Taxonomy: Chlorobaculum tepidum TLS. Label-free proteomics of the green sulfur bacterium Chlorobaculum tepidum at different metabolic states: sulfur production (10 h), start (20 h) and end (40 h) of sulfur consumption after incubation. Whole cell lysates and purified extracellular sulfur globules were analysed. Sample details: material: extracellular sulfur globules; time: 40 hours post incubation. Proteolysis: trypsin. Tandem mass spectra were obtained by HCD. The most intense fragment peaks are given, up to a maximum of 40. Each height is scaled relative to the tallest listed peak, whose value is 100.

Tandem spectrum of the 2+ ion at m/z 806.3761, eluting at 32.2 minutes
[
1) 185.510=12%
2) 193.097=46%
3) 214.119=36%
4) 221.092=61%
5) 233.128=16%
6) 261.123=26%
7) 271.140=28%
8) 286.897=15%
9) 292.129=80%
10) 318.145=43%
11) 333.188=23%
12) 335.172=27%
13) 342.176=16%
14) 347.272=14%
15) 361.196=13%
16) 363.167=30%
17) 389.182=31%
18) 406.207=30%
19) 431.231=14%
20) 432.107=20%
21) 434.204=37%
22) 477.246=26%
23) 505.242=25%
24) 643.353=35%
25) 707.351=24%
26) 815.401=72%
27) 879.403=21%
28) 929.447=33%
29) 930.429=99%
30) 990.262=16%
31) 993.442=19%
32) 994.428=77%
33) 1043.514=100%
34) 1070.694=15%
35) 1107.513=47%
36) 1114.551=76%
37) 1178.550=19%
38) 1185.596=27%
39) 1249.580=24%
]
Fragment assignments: 193.097 [a_2] | 214.119 [int(AAA)] | 221.092 [b_2] | 292.129 [b_3] | 333.188 [y_3] | 335.172 [a_4] | 363.167 [b_4] | 406.207 [a_5] | 434.204 [b_5] | 477.246 [a_6] | 505.242 [b_6] | 643.353 [y_6-64] | 707.351 [y_6] | 815.401 [y_8-64] | 879.403 [y_8] | 930.429 [y_9-64] | 994.428 [y_9] | 1043.514 [y_10-64] | 1107.513 [y_10] | 1114.551 [y_11-64] | 1178.550 [y_11] | 1185.596 [y_12-64] | 1249.580 [y_12]
Proposed peptides:
  GYAAAALN[+0.9840]GDM[+15.9949]VQSAR (0.98)
PTMs: deamidation on N8 and oxidation on M11 | Chemical formula: C66H106N20O25S | Precursor error: +1.1 ppm | Explained intensity: 76% | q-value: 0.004 | Measured neutral mass: 1610.738 Da